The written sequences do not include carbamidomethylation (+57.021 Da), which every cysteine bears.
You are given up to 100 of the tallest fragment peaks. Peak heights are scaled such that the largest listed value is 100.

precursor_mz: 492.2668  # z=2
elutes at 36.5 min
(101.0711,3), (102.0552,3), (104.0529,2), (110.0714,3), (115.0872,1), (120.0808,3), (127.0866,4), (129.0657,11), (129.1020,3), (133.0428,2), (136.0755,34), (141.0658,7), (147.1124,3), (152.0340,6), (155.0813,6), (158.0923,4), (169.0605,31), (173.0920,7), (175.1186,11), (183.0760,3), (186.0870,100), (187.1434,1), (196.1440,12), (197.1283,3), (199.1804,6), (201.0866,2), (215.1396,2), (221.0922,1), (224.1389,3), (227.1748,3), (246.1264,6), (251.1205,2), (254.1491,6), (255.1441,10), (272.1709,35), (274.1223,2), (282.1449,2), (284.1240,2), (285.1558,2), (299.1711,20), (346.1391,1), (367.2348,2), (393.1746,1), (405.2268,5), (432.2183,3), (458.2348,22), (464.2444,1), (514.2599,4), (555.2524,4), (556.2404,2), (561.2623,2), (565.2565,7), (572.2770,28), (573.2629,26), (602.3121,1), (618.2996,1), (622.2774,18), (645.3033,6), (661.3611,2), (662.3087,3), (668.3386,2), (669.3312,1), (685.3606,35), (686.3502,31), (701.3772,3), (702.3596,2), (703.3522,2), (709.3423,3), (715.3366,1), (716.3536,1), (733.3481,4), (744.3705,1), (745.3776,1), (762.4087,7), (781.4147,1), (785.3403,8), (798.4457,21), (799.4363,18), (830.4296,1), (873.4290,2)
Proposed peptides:
#1 GQILNGEPR (prob. 99%)
Monoisotopic mass: 982.5196 Da | Precursor mass error: -0.6 ppm | Backbone bonds with an ion: 6 of 8 | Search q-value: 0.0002 | Residues the ladder does not order: G1-Q2, G6-E7
Peak labels: immonium Q at 101.0711; immonium E at 102.0552; a2 at 158.0923; b2-NH3 at 169.0605; y1 at 175.1186; b2 at 186.0870; int. IL-CO at 199.1804; int. IL at 227.1748; y2-NH3 at 255.1441; y2 at 272.1709; b3-NH3 at 282.1449; int. GEP at 284.1240; int. LNG at 285.1558; b3 at 299.1711; y4 at 458.2348; y5-NH3 at 555.2524; y5 at 572.2770; y6-NH3 at 668.3386; y6 at 685.3606; y7-NH3 at 781.4147; y7 at 798.4457

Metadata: The digest was prepared with trypsin. Mass spectrometer: Q Exactive HF. Fragmentation method: HCD.